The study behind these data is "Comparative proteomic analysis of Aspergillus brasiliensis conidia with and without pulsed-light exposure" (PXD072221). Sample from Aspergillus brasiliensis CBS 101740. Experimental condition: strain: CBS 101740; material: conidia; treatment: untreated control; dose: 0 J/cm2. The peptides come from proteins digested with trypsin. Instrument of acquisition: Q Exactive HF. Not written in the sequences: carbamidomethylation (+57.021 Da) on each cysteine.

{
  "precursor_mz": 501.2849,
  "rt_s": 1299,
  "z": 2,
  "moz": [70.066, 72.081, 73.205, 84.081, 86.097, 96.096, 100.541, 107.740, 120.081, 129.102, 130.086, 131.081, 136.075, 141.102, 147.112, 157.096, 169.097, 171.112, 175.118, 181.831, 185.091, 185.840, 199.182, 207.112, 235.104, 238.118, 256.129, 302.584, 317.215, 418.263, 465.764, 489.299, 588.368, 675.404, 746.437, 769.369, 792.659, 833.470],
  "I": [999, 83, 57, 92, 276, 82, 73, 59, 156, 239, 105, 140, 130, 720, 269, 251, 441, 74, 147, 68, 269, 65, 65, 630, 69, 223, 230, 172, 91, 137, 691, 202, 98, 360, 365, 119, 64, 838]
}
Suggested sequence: APSASVATGLK
Estimated confidence: 0.99
Monoisotopic mass: 1000.5553 Da
Explained intensity: 77%
Backbone bonds with an ion: 9 of 10
From protein: 2-oxoglutarate dehydrogenase, mitochondrial (ASPBRDRAFT_43970, A0A1L9UH99)
Protein positions: 1018-1028
Protein's organism: Aspergillus brasiliensis
Measured neutral mass: 1000.555 Da
Stretches of unproven order: G9-L10
Peak assignments: 70.066 -> immonium P, 72.081 -> immonium V, 84.081 -> immonium K-NH3, 86.097 -> immonium L/I, 129.102 -> y1-H2O, 130.086 -> y1-NH3, 141.102 -> a2, 147.112 -> y1, 157.096 -> internal-PS-CO, 169.097 -> b2, 171.112 -> internal-VA, 185.091 -> internal-PS, 238.118 -> b3-H2O, 256.129 -> b3, 317.215 -> y3, 418.263 -> y4, 465.764 -> y10++, 489.299 -> y5, 588.368 -> y6, 675.404 -> y7, 746.437 -> y8, 833.470 -> y9